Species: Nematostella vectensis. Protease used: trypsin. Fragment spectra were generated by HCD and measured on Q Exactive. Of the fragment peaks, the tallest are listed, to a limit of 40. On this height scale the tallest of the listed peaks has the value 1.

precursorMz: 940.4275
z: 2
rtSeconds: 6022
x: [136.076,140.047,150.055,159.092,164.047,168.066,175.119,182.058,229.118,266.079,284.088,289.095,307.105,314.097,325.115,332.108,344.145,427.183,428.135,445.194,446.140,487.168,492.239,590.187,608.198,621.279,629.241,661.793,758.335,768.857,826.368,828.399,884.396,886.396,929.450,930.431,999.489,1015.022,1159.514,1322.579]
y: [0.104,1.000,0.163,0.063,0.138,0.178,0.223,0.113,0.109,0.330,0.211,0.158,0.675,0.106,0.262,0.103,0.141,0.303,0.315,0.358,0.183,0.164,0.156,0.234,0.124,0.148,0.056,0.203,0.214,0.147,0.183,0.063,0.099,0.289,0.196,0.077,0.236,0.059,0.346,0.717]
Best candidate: IDDTIYC(+57.02)IQHEWMR
Conf.: 0.99
PTMs: carbamidomethylation on C7 | Formula: C82H122N22O25S2 | Precursor mass error: +0.6 ppm | Cleavages seen: 11 of 13 | Source protein: Mitochondrial-processing peptidase subunit beta (NEMVEDRAFT_v1g168160, A7S9Y6) | Location: 370-383 | Taxon: Nematostella vectensis | Residues whose order the peaks leave open: I1-D2, W12-M13
Peak annotations: 175.12: y1; 492.24: y3; 621.28: y4; 758.34: y5; 886.40: y6; 999.49: y7; 1159.51: y8; 1322.58: y9; 661.79: y9++; 768.86: y11++; 826.37: y12++; 229.12: b2; 344.15: b3; 445.19: b4; 427.18: b4-H2O; 314.10: internal DDT-H2O; 332.11: internal DDT; 136.08: imm(Y); 159.09: imm(W)